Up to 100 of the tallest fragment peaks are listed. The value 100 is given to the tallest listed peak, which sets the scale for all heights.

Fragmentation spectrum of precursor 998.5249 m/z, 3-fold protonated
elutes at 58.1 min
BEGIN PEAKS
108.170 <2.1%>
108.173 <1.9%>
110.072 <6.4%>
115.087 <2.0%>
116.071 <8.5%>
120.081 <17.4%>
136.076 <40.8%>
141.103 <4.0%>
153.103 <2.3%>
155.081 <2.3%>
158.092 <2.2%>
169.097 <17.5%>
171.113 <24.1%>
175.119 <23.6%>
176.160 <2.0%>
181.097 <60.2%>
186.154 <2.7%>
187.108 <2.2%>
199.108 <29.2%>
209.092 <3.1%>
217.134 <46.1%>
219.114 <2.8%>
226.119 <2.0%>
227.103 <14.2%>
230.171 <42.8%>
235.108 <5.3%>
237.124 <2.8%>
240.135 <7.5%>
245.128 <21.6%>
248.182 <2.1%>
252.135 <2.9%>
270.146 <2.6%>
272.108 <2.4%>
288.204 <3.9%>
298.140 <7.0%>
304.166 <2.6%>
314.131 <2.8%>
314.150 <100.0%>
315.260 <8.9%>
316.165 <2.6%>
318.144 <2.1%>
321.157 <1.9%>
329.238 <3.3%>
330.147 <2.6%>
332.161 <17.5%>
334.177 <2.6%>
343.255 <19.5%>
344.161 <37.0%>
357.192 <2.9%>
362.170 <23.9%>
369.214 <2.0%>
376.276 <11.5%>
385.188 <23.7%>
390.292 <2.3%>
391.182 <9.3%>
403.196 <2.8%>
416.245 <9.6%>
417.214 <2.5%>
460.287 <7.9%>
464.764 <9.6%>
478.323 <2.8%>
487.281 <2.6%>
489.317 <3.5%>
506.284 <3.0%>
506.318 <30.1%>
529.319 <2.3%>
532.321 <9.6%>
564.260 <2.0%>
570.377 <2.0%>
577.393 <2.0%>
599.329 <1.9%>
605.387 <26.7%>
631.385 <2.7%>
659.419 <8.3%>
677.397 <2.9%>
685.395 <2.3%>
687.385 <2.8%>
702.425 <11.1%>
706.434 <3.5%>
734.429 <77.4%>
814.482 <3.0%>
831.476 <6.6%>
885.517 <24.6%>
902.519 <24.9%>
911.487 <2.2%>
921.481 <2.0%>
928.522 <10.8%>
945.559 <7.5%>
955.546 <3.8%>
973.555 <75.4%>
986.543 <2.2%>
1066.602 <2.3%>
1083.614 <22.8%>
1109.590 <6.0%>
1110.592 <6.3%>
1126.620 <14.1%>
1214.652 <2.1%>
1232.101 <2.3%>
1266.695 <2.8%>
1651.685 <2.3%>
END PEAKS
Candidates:
  [TMT6plex]-LYVEPAAPFSAPTYMPTPEAVSR[Deamidated]IR (prob. 55%)
  another sequence or form (prob. 45%)
Observed mass: 2992.553 Da
Peak labels: 120.08 [imm(F)], 136.08 [imm(Y)], 158.09 [y1-NH3], 175.12 [y1], 230.17 [tag ion], 240.14 [int PAA], 252.14 [int APT-H2O], 270.15 [int APT], 288.20 [y2], 298.14 [int EPA], 314.15 [int PFS-H2O], 315.26 [a1], 316.17 [int APF], 330.15 [int MPT], 332.16 [int PFS], 343.26 [b1], 344.16 [int PTY-H2O], 362.17 [int PTY], 403.20 [int APFS], 464.76 [y8++], 478.32 [a2], 506.28 [y9-H2O++], 506.32 [b2], 532.32 [y4], 577.39 [a3], 605.39 [b3], 631.39 [y5], 685.40 [y6-NH3], 702.43 [y6], 706.43 [a4], 734.43 [b4], 831.48 [b5], 902.52 [b6], 911.49 [y8-NH3], 928.52 [y8], 945.56 [a7], 955.55 [b7-H2O], 973.56 [b7], 1109.59 [y10-NH3], 1110.59 [y10-NH3 M+1], 1126.62 [y10]

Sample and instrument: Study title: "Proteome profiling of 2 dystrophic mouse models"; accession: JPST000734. The sample was obtained from Mus musculus. Sample details: strain: C57BL/6 background; material: tibialis anterior muscle; health: mixed: healthy and Duchenne muscular dystrophy models; time: 80 weeks of age; multiplexed genotypes: wild type, mdx, mdx52 (3 mice each); fraction: IEF fraction 48. Proteins were digested with trypsin. The instrument was Q Exactive, and the fragmentation method was HCD.